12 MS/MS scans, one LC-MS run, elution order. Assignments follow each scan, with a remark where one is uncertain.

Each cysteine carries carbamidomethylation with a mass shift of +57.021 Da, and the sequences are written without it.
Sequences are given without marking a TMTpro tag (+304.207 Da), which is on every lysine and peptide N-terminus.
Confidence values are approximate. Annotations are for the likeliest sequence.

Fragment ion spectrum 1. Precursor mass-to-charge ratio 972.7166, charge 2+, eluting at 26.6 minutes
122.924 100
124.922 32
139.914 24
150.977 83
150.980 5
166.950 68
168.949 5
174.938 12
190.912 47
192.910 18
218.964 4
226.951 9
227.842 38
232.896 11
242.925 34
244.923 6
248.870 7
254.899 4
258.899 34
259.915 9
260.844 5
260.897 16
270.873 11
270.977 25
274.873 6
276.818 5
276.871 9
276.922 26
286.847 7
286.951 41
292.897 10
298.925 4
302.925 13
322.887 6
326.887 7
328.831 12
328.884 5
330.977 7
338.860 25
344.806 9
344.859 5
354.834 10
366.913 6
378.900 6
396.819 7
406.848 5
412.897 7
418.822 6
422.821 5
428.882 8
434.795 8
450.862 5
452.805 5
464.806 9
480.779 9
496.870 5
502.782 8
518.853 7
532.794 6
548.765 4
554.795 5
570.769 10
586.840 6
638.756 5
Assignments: none
Top hit: unassigned
Precursor neutral mass: 1943.419 Da

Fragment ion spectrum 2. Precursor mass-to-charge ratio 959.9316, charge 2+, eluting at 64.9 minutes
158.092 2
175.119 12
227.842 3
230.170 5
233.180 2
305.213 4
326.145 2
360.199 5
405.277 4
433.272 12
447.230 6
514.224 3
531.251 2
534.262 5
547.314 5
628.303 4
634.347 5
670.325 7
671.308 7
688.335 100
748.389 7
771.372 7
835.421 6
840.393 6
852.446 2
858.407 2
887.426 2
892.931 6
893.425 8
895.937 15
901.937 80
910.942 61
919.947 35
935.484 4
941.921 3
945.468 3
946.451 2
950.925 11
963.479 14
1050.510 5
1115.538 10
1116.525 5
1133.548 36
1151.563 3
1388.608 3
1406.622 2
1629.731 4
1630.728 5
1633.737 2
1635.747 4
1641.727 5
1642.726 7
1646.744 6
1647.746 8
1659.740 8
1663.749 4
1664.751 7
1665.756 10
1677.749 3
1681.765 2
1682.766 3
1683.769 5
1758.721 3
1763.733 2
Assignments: y1 +R at 175.119; y3 +GQ at 360.199; y4 +S at 447.230; y5 +S at 534.262; y7 +PG at 688.335; b1 +Q at 433.272; b2 +N at 547.314; b3 +S at 634.347; b4 +N at 748.389; b5 +S at 835.421; b6 +Q at 963.479; b7 +S at 1050.510; y1-NH3 at 158.092; y7-H2O at 670.325; y7-NH3 at 671.308; y8-H3PO4 at 771.372; y9-H3PO4 at 858.407; y14-H3PO4 at 1388.608; b6-H2O at 945.468; b6-NH3 at 946.451; b8-H3PO4 at 1133.548; a1 at 405.277; a6 at 935.484; precursor-H3PO4^2 at 910.942; precursor-H2O^2 at 950.925; int PGSSGQ at 514.224; intact tag at 305.213
Top hit: QNSNSQST(+79.97)PGSSGQR - 99%
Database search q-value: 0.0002
Precursor neutral mass: 1917.849 Da
Residues the ladder does not order: P9-G10, G13-Q14

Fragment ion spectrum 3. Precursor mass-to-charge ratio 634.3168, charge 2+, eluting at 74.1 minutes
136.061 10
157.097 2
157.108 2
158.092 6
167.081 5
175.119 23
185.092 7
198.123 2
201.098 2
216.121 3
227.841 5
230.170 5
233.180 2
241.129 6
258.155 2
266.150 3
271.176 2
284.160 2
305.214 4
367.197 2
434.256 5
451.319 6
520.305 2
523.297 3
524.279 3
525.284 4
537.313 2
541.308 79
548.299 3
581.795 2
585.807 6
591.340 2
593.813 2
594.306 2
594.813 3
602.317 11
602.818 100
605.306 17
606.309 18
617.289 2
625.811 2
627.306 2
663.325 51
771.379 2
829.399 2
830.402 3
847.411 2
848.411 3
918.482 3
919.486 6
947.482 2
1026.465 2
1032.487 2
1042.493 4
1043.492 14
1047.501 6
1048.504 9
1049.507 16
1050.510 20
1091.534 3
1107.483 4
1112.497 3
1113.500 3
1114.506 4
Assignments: y1 +R at 175.119; y5 at 605.306; b1 +E at 434.256; b2 +N at 548.299; b3 +D at 663.325; b5 +PS at 847.411; y1-H2O at 157.108; y1-NH3 at 158.092; y2-CH4SO at 258.155; y5-CH4SO at 541.308; b5-H2O at 829.399; a2 at 520.305; precursor-CH4SO^2 at 602.317; int PSV-H2O at 266.150; int PSV at 284.160; intact tag at 305.214
Top hit: ENDPSVM(+15.99)R - 55% or something unlisted - 45%
Precursor neutral mass: 1266.619 Da

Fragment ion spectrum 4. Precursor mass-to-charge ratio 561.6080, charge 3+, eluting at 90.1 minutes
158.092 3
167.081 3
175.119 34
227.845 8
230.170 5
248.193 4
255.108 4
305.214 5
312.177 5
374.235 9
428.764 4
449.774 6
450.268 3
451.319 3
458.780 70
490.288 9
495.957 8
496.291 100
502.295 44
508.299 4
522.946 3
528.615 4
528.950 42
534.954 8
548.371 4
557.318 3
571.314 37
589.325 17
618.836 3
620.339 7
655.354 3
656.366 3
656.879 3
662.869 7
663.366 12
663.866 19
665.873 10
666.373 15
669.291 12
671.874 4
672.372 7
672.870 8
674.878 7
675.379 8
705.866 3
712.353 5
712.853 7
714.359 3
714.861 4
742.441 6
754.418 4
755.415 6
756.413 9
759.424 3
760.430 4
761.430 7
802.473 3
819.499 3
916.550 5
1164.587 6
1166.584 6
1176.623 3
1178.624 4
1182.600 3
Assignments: y1 +R at 175.119; y4 +PKD at 819.499; y5 +P at 916.550; y5^2 at 458.780; y1-NH3 at 158.092; y4-NH3 at 802.473; y5-H2O^2 at 449.774; y5-NH3^2 at 450.268; y7-H3PO4^2 at 557.318; b2-H3PO4 at 502.295; b3-H3PO4 at 669.291; b7-H3PO4^2 at 705.866; precursor-H3PO4^3 at 528.950; int PPKD at 742.441; intact tag at 305.214
Top hit: S(+79.97)QS(+79.97)PPKDR - 75% or something unlisted - 25%
Precursor neutral mass: 1681.802 Da

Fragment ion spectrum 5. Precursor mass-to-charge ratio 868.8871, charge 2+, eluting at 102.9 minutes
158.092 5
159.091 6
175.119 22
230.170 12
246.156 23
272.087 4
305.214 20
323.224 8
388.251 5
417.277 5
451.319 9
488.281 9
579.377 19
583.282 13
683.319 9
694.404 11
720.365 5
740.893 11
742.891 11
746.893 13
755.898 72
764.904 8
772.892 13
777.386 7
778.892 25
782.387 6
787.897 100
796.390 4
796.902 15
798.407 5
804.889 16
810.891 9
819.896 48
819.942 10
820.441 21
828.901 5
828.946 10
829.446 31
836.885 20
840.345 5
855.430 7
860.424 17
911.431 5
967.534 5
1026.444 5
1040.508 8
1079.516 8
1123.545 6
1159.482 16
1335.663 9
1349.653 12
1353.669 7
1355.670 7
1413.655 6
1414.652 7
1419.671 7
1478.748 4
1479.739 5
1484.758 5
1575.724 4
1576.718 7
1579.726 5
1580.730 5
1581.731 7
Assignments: y1 +R at 175.119; y2 +A at 246.156; y4 +LE at 488.281; y1-NH3 at 158.092; y8-H3PO4 at 798.407; y9-H3PO4 at 855.430; y12-H3PO4 at 1040.508; b5-CH4SO at 720.365; b6-CH4SO at 777.386; precursor-H3PO4^2 at 819.896; precursor-CH4SO^2 at 836.885; intact tag at 305.214
Top hit: M(+15.99)M(+15.99)GGAGPGSS(+79.97)LEAR - 50% or M(+15.99)M(+15.99)GGAGPGS(+79.97)SLEAR - 40%
The fragments leave the site open.
Organism: Homo sapiens
Precursor neutral mass: 1735.760 Da

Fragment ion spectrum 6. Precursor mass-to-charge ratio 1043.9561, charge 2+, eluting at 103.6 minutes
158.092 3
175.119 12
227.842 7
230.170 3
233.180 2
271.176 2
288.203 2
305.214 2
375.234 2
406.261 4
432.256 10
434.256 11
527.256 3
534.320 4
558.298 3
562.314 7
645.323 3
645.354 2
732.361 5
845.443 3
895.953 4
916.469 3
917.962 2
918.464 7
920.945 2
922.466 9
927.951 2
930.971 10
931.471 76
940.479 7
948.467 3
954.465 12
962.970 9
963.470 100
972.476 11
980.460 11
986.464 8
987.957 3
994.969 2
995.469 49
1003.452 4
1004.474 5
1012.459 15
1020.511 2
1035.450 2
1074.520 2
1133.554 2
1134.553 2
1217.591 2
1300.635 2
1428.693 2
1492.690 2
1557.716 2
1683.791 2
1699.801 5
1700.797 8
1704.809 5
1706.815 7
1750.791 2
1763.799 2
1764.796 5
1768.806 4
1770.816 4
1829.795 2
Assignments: y1 +R at 175.119; y2 +L at 288.203; y3 +S at 375.234; y4 +G at 432.256; b1 +E at 434.256; b2 +Q at 562.314; y1-NH3 at 158.092; y2-NH3 at 271.176; y6-H3PO4 at 558.298; y8-H3PO4 at 732.361; y9-H3PO4 at 845.443; y12-H3PO4 at 1133.554; b3-CH4SO at 645.354; a1 at 406.261; a2 at 534.320; precursor-H3PO4^2 at 994.969; precursor-NH3^2 at 1035.450; intact tag at 305.214; y12-H3PO4 isotope at 1134.553
Top hit: EQM(+15.99)M(+15.99)NSSISSGS(+79.97)GSLR - 70% or EQM(+15.99)M(+15.99)NSSISS(+79.97)GSGSLR - 20% or EQM(+15.99)M(+15.99)NSSIS(+79.97)SGSGSLR - 5%
The fragments leave the site open.
Organism: Homo sapiens
Precursor neutral mass: 2085.898 Da

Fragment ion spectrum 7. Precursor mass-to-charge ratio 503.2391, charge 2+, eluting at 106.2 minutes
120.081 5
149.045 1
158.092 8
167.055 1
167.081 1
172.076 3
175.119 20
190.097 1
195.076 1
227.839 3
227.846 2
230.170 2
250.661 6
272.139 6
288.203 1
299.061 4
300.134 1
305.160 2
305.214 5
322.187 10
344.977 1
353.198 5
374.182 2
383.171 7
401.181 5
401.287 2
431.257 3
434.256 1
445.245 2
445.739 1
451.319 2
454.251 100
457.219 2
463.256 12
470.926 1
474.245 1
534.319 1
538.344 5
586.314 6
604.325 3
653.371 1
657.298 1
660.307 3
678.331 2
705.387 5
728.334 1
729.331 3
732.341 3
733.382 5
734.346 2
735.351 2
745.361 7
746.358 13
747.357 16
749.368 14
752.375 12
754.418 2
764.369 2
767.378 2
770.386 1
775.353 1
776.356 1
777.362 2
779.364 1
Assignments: none
Top hit: unassigned
Precursor neutral mass: 1004.464 Da

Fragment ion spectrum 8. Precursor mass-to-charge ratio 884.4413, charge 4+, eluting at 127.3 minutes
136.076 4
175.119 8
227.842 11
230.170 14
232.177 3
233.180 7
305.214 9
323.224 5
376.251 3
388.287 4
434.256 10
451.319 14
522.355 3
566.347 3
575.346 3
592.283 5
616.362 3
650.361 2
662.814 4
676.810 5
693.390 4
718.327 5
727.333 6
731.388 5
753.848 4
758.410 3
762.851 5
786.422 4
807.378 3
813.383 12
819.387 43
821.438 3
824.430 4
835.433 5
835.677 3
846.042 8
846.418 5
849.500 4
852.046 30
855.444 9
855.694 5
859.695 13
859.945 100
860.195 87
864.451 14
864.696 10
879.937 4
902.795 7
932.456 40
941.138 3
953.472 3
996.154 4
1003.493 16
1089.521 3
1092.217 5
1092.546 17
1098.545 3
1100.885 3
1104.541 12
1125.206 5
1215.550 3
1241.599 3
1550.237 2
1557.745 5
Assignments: y1 +K at 451.319; y2 +D at 566.347; y4 +EE at 824.430; y5 +E at 953.472; y6^2 +K at 693.390; y8^2 +GE at 786.422; y13^3 at 821.438; y14^3 +E at 864.451; y15^3 +D at 902.795; y16^3 +D at 941.138; b1 +E at 434.256; b3-H3PO4 at 616.362; b4-H3PO4 at 731.388; b5-H3PO4 at 846.418; precursor-H3PO4^4 at 859.945; precursor-H2O^4 at 879.937; intact tag at 305.214; precursor-H3PO4^4 isotope at 860.195
Top hit: EIS(+79.97)DDEAEEEKGEKEEEDK - 95%
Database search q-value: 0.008
Precursor neutral mass: 3533.736 Da
Residues the ladder does not order: I2-S3, A7-K11, G12-E13

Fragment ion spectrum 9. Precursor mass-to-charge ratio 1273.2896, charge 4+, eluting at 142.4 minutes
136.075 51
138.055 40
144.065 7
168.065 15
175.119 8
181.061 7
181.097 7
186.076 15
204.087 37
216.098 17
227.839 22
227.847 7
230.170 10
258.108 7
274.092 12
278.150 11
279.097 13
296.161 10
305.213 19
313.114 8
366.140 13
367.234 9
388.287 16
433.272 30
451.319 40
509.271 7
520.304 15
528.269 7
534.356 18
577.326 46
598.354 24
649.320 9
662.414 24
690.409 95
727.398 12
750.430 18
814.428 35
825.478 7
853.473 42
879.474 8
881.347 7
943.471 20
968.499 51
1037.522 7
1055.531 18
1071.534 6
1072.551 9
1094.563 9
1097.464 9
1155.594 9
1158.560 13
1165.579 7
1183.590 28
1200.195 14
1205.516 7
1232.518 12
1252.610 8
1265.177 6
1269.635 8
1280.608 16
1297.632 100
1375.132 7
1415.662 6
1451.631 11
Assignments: y1 +K at 451.319; y2 +M(+15.99) at 598.354; y3 +E at 727.398; y4 +S at 814.428; y5 +E at 943.471; y6 +Q at 1071.534; y7 +S at 1158.560; y9 +EQ at 1415.662; y29^3 at 1265.177; b1 +Q at 433.272; b2 +S at 520.304; b3 +G at 577.326; b4 +L at 690.409; b5 +Y at 853.473; b6 +D at 968.499; b7 +S at 1055.531; b8 +Q at 1183.590; b9 +N at 1297.632; y2-CH4SO at 534.356; y4-CH4SO at 750.430; y5-CH4SO at 879.474; y7-CH4SO at 1094.563; b7-H2O at 1037.522; b8-H2O at 1165.579; b9-NH3 at 1280.608; a4 at 662.414; a5 at 825.478; a8 at 1155.594; a9 at 1269.635; int SQ at 216.098; int EQ at 258.108; int PPT-H2O at 278.150; int YD at 279.097; int PPT at 296.161; int PPTVN at 509.271; Y immonium at 136.075; intact tag at 305.213
Top hit: QSGLYDSQNPPTVNNCAQDRES(+79.97)PDGS(+79.97)YTEEQSQESEM(+15.99)K - 35% or QSGLYDSQNPPT(+79.97)VNNCAQDRES(+79.97)PDGSYTEEQSQESEM(+15.99)K - 20% or QSGLYDSQNPPTVNNCAQDRES(+79.97)PDGSYT(+79.97)EEQSQESEM(+15.99)K - 10% or QSGLYDSQNPPTVNNCAQDRES(+79.97)PDGSY(+79.97)TEEQSQESEM(+15.99)K - 10% or something unlisted - 25%
The fragments leave the site open.
Precursor neutral mass: 5089.129 Da

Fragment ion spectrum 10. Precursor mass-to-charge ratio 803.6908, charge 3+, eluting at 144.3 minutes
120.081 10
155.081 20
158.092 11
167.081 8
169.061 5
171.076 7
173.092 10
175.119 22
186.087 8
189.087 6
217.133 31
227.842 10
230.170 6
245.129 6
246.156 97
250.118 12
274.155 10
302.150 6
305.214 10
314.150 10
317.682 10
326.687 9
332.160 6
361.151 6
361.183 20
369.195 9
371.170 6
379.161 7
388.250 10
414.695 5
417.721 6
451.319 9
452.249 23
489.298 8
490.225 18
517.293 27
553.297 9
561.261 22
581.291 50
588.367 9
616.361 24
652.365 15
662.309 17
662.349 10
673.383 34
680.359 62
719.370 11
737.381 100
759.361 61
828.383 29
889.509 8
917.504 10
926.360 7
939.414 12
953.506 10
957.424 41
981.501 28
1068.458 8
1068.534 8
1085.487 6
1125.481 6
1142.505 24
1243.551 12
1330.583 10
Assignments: none
Top hit: no peptide assigned
Precursor neutral mass: 2408.051 Da

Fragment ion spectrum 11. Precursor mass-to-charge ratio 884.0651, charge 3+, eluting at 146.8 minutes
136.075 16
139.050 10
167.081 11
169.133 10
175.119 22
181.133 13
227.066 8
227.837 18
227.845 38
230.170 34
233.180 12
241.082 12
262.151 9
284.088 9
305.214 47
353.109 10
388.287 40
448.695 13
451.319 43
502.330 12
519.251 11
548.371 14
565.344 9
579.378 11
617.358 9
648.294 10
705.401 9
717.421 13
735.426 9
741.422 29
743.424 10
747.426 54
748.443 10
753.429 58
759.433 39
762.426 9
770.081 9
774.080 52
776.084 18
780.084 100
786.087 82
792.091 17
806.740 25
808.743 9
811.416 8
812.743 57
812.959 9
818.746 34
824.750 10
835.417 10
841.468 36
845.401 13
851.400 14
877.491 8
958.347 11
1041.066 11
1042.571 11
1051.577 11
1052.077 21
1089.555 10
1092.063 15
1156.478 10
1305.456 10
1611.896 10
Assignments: none
Top hit: no confident match
Precursor neutral mass: 2649.173 Da

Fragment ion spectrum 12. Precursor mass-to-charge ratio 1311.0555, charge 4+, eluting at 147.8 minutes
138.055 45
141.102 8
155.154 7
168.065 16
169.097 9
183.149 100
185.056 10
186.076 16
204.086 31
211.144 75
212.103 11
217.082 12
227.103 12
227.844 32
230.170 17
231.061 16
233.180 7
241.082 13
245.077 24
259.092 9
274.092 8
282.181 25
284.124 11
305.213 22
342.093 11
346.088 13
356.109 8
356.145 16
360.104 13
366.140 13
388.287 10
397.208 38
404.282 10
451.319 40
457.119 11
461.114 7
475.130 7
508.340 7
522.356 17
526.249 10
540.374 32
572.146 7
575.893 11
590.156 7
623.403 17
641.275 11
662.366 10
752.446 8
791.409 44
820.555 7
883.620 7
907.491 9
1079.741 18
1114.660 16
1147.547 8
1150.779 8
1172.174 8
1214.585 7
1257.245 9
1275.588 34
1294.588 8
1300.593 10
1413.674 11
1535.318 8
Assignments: y1 +K at 451.319; y2 +A at 522.356; y3 +T at 623.403; y4 +E at 752.446; b1 +V at 404.282; b3 +EE at 662.366; b4 +E at 791.409; b8 at 1275.588; intact tag at 305.213
Top hit: VEEEPEEEPEETAEDTTEDTEQDEDEEM(+15.99)DVGTDEEEETAK - 60% or something unlisted - 40%
Precursor neutral mass: 5240.193 Da

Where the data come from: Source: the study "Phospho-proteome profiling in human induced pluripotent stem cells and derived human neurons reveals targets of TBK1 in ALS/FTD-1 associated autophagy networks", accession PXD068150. Sample species: Homo sapiens. Cell pellets lysed in guanidine HCl, reduced, alkylated, LysC/trypsin digested, TMTpro 18-plex labelled and pooled; TiO2 phosphopeptide enrichment with flow-through kept; high-pH reversed-phase fractionation; Orbitrap LC-MS/MS with HCD MS2. Recorded for this sample: method: TMTpro 18-plex, Orbitrap HCD MS2. Proteins were subjected to digestion with trypsin. Ions fragmented via HCD.